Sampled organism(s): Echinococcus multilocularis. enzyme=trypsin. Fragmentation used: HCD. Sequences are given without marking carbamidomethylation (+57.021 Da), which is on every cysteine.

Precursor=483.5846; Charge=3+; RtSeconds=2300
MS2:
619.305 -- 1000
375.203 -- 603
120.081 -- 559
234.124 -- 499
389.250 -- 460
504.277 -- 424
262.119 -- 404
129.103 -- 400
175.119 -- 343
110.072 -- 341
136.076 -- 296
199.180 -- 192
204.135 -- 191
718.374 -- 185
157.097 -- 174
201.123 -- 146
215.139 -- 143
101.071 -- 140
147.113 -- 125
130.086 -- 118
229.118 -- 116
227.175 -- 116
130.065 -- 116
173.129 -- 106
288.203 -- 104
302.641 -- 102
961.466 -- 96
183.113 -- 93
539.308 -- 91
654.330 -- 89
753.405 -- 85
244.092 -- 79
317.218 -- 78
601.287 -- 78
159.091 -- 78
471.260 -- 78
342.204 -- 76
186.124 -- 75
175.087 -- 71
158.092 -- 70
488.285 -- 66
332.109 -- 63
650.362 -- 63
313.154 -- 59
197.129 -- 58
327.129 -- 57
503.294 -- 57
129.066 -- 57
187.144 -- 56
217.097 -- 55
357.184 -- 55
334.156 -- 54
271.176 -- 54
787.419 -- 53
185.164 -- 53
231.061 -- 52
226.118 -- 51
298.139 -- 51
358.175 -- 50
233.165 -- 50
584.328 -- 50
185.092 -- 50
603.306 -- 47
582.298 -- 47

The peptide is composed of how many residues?
It contains 12 residues.

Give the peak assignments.
y(1) (175.119), y(2) (288.203), y(3) (389.250), y(4) (504.277), y(5) (619.305), y(6) (718.374), y(8) (961.466), b(2) (262.119), b(3) (375.203), b(4) (488.285), y(1)-17 (158.092), y(2)-17 (271.176), y(3)-18^2+ (186.124), b(3)-17 (358.175), b(4)-17 (471.260), a(2) (234.124), int TL-28 (187.144), int TL-18 (197.129), int II-28 (199.180), int ID-28 (201.123), int TL (215.139), int II (227.175), int ID (229.118), int DD (231.061), int DQ (244.092), int DDT (332.109), int IID (342.204), immonium Q (101.071), immonium F (120.081)

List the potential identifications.
NFIIDQVDDTLR
Match confidence: firm

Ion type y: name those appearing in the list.
y1, y2, y3, y4, y5, y6 and y8.

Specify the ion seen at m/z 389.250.
At m/z 389.250: y(3), corresponding to the last 3 residues (TLR), charge 1+.

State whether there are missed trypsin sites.
Zero missed sites.

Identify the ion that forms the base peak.
m/z 619.305 represents y(5), namely the last 5 residues (DDTLR), charge 1+.